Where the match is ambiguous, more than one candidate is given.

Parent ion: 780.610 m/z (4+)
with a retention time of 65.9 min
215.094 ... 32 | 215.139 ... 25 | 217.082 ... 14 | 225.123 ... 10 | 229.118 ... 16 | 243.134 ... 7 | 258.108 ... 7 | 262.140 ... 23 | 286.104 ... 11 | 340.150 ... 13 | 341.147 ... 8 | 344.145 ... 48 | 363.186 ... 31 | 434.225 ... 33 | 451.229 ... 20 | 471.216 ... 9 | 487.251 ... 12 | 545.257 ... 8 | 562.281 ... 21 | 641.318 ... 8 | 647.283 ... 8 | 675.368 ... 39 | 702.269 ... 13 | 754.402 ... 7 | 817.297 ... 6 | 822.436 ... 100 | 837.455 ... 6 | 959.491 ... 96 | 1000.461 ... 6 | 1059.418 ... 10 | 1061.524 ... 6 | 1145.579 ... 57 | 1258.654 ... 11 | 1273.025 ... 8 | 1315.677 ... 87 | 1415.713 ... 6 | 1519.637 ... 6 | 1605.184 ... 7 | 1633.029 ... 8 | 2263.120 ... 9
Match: DVELDNKDNDDETDSVGLWHFIQATDK, 0.90
Monoisotopic mass: 3118.4003 Da
Share of listed intensity explained: 74%
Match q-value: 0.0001
Source protein: dTMP kinase (G4VDI4)
Organism: Schistosoma mansoni
Observed mass: 3118.411 Da
Residues whose order the peaks leave open: D1-E3, L4-V16, D26-K27
Fragment ions: 822.436 -> y7, 959.491 -> y8, 1315.677 -> y11, 1145.579 -> y9, 344.145 -> b3, 675.368 -> y6, 434.225 -> y4, 363.186 -> y3, 215.139 -> internal EL-CO, 262.140 -> y2, 562.281 -> y5, 229.118 -> internal VE, 217.082 -> internal TD, 1258.654 -> y10, 225.123 -> internal EL-H2O, 471.216 -> internal WHF, 545.257 -> y5-NH3, 243.134 -> internal EL

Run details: Sample species: Schistosoma mansoni. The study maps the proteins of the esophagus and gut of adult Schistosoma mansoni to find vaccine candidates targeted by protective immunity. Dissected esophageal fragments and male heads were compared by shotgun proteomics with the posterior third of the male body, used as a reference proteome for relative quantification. Experimental condition: material: esophageal fragment; time: adult, 45 days after mouse infection. The protease used was trypsin.